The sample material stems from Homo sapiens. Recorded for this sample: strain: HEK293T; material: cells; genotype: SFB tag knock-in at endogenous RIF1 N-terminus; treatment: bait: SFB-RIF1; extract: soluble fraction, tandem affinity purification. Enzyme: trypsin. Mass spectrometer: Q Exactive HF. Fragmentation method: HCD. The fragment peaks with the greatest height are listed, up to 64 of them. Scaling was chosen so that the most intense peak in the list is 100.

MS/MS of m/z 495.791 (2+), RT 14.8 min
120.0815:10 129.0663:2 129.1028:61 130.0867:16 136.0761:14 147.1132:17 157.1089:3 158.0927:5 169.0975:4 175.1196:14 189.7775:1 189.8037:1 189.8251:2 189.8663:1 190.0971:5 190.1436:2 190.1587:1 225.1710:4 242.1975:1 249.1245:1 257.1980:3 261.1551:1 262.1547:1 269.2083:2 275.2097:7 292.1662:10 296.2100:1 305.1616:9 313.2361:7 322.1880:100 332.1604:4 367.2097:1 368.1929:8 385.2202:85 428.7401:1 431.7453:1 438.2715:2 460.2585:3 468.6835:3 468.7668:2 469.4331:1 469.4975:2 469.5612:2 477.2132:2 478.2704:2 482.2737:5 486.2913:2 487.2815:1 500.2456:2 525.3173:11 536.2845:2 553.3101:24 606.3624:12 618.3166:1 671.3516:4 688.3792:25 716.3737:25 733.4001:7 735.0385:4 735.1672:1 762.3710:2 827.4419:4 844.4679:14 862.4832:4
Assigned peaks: 147.1132 [y1], 275.2097 [y2], 438.2715 [y3], 606.3624 [y5], 385.2202 [b3], 482.2737 [b4], 553.3101 [b5], 716.3737 [b6], 844.4679 [b7], 129.1028 [y1-H2O], 130.0867 [y1-NH3], 257.1980 [y2-H2O], 367.2097 [b3-H2O], 368.1929 [b3-NH3], 536.2845 [b5-NH3], 827.4419 [b7-NH3], 242.1975 [a2], 525.3173 [a5], 688.3792 [a6], 487.2815 [prec-NH3^2], 169.0975 [int. PA], 292.1662 [int. YK], 332.1604 [int. PAY], 460.2585 [int. PAYK], 136.0761 [Y immonium]
Sequence: RIDPAYKK
Est. probability: 99%
Molecular formula: C45H75N13O12 | Monoisotopic mass: 989.5658 Da | Cleavages seen: 5 of 7 | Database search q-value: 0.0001 | Protein: Acetyl-CoA carboxylase 2 (ACACB, O00763) | Location: 2250-2257